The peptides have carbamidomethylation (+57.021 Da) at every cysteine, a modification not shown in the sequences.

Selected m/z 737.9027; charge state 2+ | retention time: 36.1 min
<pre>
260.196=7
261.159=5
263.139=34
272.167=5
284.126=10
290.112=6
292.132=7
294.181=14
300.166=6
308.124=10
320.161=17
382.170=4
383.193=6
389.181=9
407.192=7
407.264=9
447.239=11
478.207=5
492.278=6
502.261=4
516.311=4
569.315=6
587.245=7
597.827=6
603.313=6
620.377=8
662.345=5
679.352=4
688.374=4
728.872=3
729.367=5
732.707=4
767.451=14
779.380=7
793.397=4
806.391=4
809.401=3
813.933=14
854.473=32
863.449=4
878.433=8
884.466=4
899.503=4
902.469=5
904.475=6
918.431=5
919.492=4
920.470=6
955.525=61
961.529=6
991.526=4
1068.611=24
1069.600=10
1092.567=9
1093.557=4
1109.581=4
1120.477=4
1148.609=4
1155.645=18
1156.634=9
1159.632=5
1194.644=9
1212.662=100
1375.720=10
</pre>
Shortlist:
* VYGSLTSFNVLFK [high]
Modified residues: none
Molecular formula: C71H107N15O19
Monoisotopic mass: 1473.7868 Da
Explained intensity: 63%
Taxon: Myxococcus xanthus
Neutral mass: 1473.791 Da
Stretches of unproven order: N9-V10, F12-K13
Peak assignments:
294.181	y2 +FK
407.264	y3 +L
620.377	y5 +NV
767.451	y6 +F
854.473	y7 +S
955.525	y8 +T
1068.611	y9 +L
1155.645	y10 +S
1212.662	y11 +G
1375.720	y12 +Y
263.139	b2 +VY
320.161	b3 +G
407.192	b4 +S
569.315	y10-H2O++
1194.644	y11-H2O
597.827	y11-H2O++
389.181	b4-H2O
502.261	b5-H2O
603.313	b6-H2O
261.159	int LF
290.112	int YGS-H2O
308.124	int YGS

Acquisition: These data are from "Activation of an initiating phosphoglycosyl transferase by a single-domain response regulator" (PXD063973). Biological source: Myxococcus xanthus DK 1622. The proteins underwent trypsin digestion. The spectra come from Orbitrap Exploris 480, and fragmentation was by HCD.